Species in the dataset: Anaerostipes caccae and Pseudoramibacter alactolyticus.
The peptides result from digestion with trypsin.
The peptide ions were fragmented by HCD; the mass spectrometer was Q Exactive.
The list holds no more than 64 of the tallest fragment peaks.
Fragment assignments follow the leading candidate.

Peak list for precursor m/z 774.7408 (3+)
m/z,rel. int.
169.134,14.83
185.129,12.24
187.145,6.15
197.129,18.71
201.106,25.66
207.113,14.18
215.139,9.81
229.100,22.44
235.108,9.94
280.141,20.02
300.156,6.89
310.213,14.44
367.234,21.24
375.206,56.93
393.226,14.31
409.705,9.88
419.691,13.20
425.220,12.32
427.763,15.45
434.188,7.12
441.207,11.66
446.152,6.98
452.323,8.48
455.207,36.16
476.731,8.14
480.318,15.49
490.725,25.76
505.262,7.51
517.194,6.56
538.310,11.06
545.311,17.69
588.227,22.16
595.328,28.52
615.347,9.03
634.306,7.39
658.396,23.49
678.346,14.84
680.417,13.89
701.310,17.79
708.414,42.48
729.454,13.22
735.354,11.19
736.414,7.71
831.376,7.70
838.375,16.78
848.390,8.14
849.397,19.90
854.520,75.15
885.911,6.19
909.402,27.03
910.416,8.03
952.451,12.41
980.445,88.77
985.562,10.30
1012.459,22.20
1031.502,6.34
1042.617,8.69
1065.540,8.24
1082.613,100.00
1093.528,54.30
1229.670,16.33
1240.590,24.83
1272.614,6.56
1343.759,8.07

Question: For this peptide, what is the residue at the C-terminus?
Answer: Lysine, K.

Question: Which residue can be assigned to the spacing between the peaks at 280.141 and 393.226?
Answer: Gap 113.085: leucine or isoleucine (L/I), residue mass 113.084.

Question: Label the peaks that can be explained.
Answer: [(375.21, "y3 +PMK"), (545.31, "y5 +GI"), (658.40, "y6 +I"), (854.52, "y8 +PV"), (427.76, "y8^2"), (985.56, "y9 +M"), (1082.61, "y10 +P"), (1229.67, "y11 +F"), (615.35, "y11^2"), (280.14, "b3 +AAH"), (393.23, "b4 +L"), (678.35, "b7 +PGM"), (838.38, "b8 +C(cam)"), (419.69, "b8^2"), (909.40, "b9 +A"), (455.21, "b9^2"), (980.45, "b10 +A"), (490.73, "b10^2"), (1093.53, "b11 +L"), (1240.59, "b12 +F"), (952.45, "a10"), (1065.54, "a11"), (169.13, "internal PV-CO"), (185.13, "internal AL"), (197.13, "internal PV"), (201.11, "internal PM-CO"), (229.10, "internal PM"), (310.21, "internal PVI"), (367.23, "internal PVIG"), (425.22, "internal PMPV"), (446.15, "internal PGMC(cam)"), (480.32, "internal PVIGI"), (517.19, "internal PGMC(cam)A"), (538.31, "internal PMPVI"), (588.23, "internal PGMC(cam)AA"), (595.33, "internal PMPVIG")]

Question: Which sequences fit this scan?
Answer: AAHLPGMC(cam)AALFPMPVIGIPMK
Probability correct: 99%
Competing matches: -

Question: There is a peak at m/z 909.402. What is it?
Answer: The ion at m/z 909.402 is b9, corresponding to the first 9 residues (AAHLPGMCA), charge 1+.

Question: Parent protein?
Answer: N5-carboxyaminoimidazole ribonucleotide mutase (purE, B0MGQ1, Anaerostipes caccae), residues 84 to 105.